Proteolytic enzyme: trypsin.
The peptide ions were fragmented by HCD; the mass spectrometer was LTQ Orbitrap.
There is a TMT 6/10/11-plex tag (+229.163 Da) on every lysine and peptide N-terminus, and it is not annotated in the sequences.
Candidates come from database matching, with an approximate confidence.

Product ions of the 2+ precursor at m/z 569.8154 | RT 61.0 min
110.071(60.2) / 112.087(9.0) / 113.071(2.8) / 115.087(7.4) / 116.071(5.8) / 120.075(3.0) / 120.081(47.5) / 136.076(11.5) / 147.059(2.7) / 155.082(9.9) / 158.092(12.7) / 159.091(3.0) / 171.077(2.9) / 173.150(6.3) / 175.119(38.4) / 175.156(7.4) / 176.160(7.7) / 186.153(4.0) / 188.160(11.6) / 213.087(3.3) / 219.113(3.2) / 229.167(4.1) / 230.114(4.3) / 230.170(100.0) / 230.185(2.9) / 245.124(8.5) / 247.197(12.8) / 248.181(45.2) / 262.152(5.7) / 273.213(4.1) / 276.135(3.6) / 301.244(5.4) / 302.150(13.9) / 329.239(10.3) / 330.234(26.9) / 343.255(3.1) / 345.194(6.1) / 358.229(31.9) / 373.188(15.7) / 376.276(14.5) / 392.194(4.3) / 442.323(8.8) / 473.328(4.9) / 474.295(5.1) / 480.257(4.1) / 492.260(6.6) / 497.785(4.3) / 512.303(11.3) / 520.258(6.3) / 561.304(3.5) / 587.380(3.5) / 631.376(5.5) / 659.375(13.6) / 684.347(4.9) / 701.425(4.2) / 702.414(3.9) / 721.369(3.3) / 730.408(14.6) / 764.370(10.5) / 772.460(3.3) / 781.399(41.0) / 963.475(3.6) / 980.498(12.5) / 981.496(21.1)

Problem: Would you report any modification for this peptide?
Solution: No modifications to list.

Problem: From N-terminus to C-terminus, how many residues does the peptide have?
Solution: The peptide has 8 residues.

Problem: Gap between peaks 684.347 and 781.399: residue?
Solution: Gap of 97.052 observed, consistent with residue mass 97.053 for proline (P).

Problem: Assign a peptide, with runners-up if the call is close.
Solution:
1. QPGFAFSR [99%]

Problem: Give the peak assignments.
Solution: 230.170 = whole tag, 120.081 = immonium F, 781.399 = y(7), 175.119 = y(1), 358.229 = b(1), 330.234 = a(1), 373.188 = int. PGFA, 730.408 = b(5), 302.150 = int. PGF, 659.375 = b(4), 158.092 = y(1)-NH3, 512.303 = b(3), 764.370 = y(7)-NH3, 112.087 = immonium R-NH3, 245.124 = y(2)-NH3, 520.258 = int. PGFAF, 262.152 = y(2), 631.376 = a(4), 684.347 = y(6), 392.194 = y(3)-NH3, 480.257 = y(4), 702.414 = a(5), 276.135 = int. GFA, 561.304 = precursor-NH3²⁺

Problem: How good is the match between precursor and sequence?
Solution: The calculated m/z comes out at 569.8140, for an error of +2.5 ppm.

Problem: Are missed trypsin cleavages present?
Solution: None.